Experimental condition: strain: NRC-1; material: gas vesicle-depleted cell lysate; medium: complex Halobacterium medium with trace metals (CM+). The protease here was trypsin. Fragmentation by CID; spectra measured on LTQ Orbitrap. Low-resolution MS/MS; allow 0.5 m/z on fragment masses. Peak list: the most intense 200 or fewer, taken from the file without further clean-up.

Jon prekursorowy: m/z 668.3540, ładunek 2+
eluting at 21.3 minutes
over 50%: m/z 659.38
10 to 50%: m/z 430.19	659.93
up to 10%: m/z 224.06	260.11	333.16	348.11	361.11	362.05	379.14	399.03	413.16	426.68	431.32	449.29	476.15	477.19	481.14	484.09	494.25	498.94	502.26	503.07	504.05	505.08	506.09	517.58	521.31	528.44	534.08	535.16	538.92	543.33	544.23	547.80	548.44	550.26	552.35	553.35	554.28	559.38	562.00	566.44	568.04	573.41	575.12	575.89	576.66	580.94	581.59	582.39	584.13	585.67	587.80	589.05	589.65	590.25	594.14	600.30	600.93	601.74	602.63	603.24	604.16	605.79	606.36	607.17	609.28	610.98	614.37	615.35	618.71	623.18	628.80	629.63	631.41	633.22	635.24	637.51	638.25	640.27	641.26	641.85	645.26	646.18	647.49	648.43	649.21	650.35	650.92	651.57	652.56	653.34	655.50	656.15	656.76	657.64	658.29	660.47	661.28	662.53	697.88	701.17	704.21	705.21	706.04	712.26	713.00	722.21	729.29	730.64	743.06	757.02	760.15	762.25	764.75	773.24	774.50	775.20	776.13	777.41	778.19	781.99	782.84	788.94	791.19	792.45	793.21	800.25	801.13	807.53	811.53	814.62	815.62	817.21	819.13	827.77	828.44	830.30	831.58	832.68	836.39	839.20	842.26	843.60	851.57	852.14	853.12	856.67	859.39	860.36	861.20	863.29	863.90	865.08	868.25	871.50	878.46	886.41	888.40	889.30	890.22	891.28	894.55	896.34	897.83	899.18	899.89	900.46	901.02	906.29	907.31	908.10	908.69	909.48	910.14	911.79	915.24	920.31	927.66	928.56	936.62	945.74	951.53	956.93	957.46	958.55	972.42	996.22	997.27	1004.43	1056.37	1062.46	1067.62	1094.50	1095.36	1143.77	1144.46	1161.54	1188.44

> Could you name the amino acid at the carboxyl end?
Arginine (R).

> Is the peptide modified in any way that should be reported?
No modification to report.

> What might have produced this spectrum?
QLHDLDALPGTR
Certainty: near certain

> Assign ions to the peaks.
430.19 (y4), 431.32 (y4 M+1), 543.33 (y5), 544.23 (y5 M+1), 547.80 (y10++), 590.25 (b5-NH3), 614.37 (y6), 615.35 (y6 M+1), 659.38 (precursor-H2O++), 705.21 (b6-NH3), 706.04 (b6-NH3 M+1), 729.29 (y7), 776.13 (b7-NH3), 842.26 (y8), 888.40 (b8-H2O), 889.30 (b8-NH3), 890.22 (b8-NH3 M+1), 906.29 (b8), 907.31 (b8 M+1), 957.46 (y9), 958.55 (y9 M+1), 1094.50 (y10), 1095.36 (y10 M+1)

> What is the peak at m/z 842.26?
The signal at m/z 842.26 corresponds to y8, namely the last 8 residues (LDALPGTR), charge 1+.